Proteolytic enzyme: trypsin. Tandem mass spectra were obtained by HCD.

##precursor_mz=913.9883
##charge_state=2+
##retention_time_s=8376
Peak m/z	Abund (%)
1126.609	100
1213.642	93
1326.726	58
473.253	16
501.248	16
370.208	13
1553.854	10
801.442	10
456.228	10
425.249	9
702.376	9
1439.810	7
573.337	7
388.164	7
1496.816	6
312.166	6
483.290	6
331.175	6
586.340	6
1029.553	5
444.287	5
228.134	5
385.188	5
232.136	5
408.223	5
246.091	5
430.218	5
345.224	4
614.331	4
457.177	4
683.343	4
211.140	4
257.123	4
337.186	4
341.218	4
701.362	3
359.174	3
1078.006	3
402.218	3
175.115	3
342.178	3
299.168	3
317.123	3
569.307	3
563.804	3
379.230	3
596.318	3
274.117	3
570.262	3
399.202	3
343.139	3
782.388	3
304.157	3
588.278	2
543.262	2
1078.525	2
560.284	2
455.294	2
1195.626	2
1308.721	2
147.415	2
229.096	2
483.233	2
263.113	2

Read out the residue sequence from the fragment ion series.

The 2+ precursor ion, m/z 913.9883, has neutral mass 1825.962 Da.

y ladder, starting at 19.018 for water plus a proton, read from the C-terminus:
y1 175.115: +156.097 = R
y2 232.136: +57.021 = G
y3 345.224: +113.088 = L/I
y4 444.287: +99.063 = V
y5 573.337: +129.050 = E
y6 702.376: +129.039 = E
y7 801.442: +99.066 = V
y9 1029.553: +228.111 = possibly D + L/I, or E + V, or M + P
y10 1126.609: +97.056 = P
y11 1213.642: +87.033 = S
y12 1326.726: +113.084 = L/I
y13 1439.810: +113.084 = L/I
y14 1496.816: +57.006 = G
y15 1553.854: +57.038 = G
End of the y ladder to MH+: 273.12 = possibly C(+57.02) + L/I, or S + W

b ladder (N-terminus first), start = proton (1.007):
b? 274.117: +273.110 = possibly C(+57.02) + L/I, or S + W
b? 388.164: +114.047 = a mass that would fit N, or G + G
b? 501.248: +113.084 = L/I
b? 614.331: +113.083 = L/I
b? 701.362: +87.031 = S

Result: [gap 273.110]GGLLSP[gap 228.111]VEEVLGR, incomplete where a mass is shown. L is written for L/I.

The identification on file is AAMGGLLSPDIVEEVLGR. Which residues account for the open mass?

273.110 Da is AAM, whose residues add up to 273.115.
228.111 Da is DI, whose residues add up to 228.111.
Its calculated mass is 1825.961 Da, and the precursor gives 1825.962.

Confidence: 0.99
Identified fragments:
- 175.115: y1+
- 232.136: y2+
- 345.224: y3+
- 444.287: y4+
- 573.337: y5+
- 702.376: y6+
- 801.442: y7+
- 1029.553: y9+
- 1126.609: y10+
- 563.804: y10++
- 1213.642: y11+
- 1326.726: y12+
- 1439.810: y13+
- 1496.816: y14+
- 1553.854: y15+
- 274.117: b3+
- 388.164: b5+
- 501.248: b6+
- 614.331: b7+
- 701.362: b8+
- 1195.626: y11-H2O+
- 1308.721: y12-H2O+
- 483.233: b6-H2O+
- 596.318: b7-H2O+
- 683.343: b8-H2O+
- 473.253: a6+
- 586.340: a7+
- 228.134: int(GGL)
- 246.091: int(MGG)
- 341.218: int(GGLL)
- 359.174: int(MGGL)